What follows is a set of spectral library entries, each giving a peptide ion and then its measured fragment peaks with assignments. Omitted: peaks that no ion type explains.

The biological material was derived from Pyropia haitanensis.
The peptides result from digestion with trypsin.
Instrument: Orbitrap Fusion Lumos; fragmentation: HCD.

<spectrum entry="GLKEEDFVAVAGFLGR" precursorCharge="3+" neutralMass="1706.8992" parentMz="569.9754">
<masses>143.1164 171.1123 175.1196 232.1414 345.2266 492.2950 549.3183 620.3550 672.3291 673.3406 719.4244 790.4561 819.3939 918.4612 989.5008</masses>
<heights>12 11 11 9 9 11 90 100 12 11 39 44 58 20 42</heights>
<assignment>"a(2)" "b(2)" "y(1)" "y(2)" "y(3)" "y(4)" "y(5)" "y(6)" "b(6)" "b(13)-H2O^2" "y(7)" "y(8)" "b(7)" "b(8)" "b(9)"</assignment>
</spectrum>
Certainty: confident

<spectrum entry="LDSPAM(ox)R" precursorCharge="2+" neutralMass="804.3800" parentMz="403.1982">
<masses>175.1179 201.1224 213.6258 229.1178 245.6263 329.1937 393.1924 426.2473 490.2494 513.2801 577.2812 628.3098 692.3090</masses>
<heights>66 34 11 44 36 14 24 58 33 100 38 63 28</heights>
<assignment>"y(1)" "a(2)" "y(4)-CH4SO^2" "b(2)" "y(4)^2" "y(3)-CH4SO" "y(3)" "y(4)-CH4SO" "y(4)" "y(5)-CH4SO" "y(5)" "y(6)-CH4SO" "y(6)"</assignment>
</spectrum>
Certainty: confident

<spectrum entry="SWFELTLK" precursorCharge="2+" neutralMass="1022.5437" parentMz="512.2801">
<masses>120.0803 147.1120 159.0913 215.1382 246.1235 260.1965 274.1182 277.1173 361.2448 390.2021 460.2520 474.3279 491.2499 585.3566 603.3707 750.4393</masses>
<heights>9 8 7 5 83 11 33 15 18 7 8 14 9 4 19 100</heights>
<assignment>"F immonium" "y(1)" "W immonium" "int(LT)" "a(2)" "y(2)" "b(2)" "int(FE)" "y(3)" "int(FEL)" "y(7)-NH3^2" "y(4)" "int(FELT)" "y(5)-H2O" "y(5)" "y(6)"</assignment>
</spectrum>
Certainty: confident